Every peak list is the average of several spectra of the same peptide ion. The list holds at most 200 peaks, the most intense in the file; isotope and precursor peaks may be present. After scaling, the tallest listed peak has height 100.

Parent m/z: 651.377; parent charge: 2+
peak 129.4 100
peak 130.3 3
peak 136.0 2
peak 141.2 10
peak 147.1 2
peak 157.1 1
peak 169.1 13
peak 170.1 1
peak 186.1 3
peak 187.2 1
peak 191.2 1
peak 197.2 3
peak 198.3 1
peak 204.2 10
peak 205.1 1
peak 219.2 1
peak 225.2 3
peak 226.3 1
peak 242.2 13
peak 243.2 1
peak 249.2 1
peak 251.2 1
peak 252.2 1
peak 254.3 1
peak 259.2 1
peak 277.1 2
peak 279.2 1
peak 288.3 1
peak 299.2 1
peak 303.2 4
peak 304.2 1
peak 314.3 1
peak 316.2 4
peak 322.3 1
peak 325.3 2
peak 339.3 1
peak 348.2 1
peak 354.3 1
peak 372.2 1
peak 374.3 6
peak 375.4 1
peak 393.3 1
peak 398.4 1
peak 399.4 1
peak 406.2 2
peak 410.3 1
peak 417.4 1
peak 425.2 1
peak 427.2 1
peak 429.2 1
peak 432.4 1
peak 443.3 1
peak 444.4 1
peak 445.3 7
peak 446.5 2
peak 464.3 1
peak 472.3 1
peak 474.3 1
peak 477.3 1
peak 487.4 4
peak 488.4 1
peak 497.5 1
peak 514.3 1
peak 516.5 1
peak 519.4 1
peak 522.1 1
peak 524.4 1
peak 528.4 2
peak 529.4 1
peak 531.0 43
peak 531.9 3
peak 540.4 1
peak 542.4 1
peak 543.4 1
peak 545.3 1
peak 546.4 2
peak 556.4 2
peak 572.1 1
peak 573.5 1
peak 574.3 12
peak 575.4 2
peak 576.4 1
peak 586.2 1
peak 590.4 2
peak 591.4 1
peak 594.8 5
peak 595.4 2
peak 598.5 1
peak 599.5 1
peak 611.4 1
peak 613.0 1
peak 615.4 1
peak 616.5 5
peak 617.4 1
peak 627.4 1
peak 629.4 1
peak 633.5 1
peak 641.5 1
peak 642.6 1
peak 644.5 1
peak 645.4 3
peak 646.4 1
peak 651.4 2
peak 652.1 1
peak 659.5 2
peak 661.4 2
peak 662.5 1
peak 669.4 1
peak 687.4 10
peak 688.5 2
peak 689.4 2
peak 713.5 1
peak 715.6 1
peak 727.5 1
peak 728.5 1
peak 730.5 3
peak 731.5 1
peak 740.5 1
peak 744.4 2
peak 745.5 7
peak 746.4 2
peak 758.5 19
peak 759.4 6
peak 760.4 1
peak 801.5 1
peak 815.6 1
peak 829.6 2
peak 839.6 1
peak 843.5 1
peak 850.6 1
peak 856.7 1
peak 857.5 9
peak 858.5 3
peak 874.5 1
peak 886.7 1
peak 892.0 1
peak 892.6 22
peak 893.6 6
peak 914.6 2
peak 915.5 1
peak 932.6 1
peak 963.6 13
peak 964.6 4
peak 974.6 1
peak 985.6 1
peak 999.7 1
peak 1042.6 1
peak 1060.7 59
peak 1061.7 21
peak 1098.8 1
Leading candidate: LKPAFEEIAVGK (almost certain)
Modified residues: none
Share of listed intensity explained: 43%
Residues the ladder does not order: none
Labelled peaks: y1 147.1, y2-H2O 186.1, y2 204.2, b2-NH3 225.2, b2 242.2, y3 303.2, y4 374.3, y4 13C 375.4, y5 487.4, y5 13C 488.4, y10^2 531.0, y11^2 594.8, y6 616.5, y6 13C 617.4, y7 745.5, y7 13C 746.4, y8 892.6, y8 13C 893.6, y9 963.6, y9 13C 964.6, y10 1060.7, y10 13C 1061.7

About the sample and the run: Material from Zea mays was analysed. Frag. method: HCD. The fragment scans are low resolution (about ±0.5 m/z).